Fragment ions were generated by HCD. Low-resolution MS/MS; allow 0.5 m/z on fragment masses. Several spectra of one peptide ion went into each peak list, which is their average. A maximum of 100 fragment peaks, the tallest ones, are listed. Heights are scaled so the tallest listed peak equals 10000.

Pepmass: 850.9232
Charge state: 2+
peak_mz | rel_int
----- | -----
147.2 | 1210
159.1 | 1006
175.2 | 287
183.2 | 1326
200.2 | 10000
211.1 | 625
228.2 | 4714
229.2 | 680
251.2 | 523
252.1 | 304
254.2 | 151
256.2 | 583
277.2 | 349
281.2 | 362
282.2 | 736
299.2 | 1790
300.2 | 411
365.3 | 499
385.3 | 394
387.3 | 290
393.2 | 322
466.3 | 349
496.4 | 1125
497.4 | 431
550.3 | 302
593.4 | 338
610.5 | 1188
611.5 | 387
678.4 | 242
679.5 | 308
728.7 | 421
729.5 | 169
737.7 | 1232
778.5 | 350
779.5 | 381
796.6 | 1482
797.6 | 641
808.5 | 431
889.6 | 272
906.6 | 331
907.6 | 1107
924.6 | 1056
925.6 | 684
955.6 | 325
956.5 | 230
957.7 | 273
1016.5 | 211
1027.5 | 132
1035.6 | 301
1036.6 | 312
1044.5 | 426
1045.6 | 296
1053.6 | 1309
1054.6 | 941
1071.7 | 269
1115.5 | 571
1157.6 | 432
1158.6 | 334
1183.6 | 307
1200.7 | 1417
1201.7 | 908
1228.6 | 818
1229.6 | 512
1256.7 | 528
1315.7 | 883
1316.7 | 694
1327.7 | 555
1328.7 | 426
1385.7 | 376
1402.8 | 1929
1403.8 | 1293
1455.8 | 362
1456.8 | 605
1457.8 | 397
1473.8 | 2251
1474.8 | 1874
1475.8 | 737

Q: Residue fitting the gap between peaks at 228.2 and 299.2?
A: The spacing of 71.0 matches alanine (A), whose residue mass is 71.0.

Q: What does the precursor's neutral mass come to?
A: The m/z less the proton mass (1.00728), all multiplied by 2, is 1699.832 Da.

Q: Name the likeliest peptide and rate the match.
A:
#1 NIASDFEQWNHLVK (0.99)

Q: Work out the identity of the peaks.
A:
m/z 147.2: y1
m/z 496.4: y4
m/z 610.5: y5
m/z 796.6: y6
m/z 924.6: y7
m/z 1053.6: y8
m/z 1200.7: y9
m/z 1315.7: y10
m/z 1402.8: y11
m/z 1473.8: y12
m/z 737.7: y12 2+
m/z 228.2: b2
m/z 299.2: b3
m/z 593.4: y5-NH3
m/z 778.5: y6-H2O
m/z 779.5: y6-NH3
m/z 906.6: y7-H2O
m/z 907.6: y7-NH3
m/z 1035.6: y8-H2O
m/z 1036.6: y8-NH3
m/z 1183.6: y9-NH3
m/z 1385.7: y11-NH3
m/z 1456.8: y12-NH3
m/z 211.1: b2-NH3
m/z 281.2: b3-H2O
m/z 282.2: b3-NH3
m/z 200.2: a2
m/z 159.1: imm(W)
m/z 497.4: y4 M+1
m/z 611.5: y5 M+1
m/z 797.6: y6 M+1
m/z 925.6: y7 M+1
m/z 1054.6: y8 M+1
m/z 1201.7: y9 M+1
m/z 1316.7: y10 M+1
m/z 1403.8: y11 M+1
m/z 1457.8: y12-NH3 M+1
m/z 1474.8: y12 M+1

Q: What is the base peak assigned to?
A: The ion a2 gives the peak at m/z 200.2; it corresponds to the first 2 residues (NI), charge 1+, minus CO.

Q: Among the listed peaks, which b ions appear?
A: b2 and b3.

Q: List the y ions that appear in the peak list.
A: y1, y4, y5, y6, y7, y8, y9, y10, y11 and y12.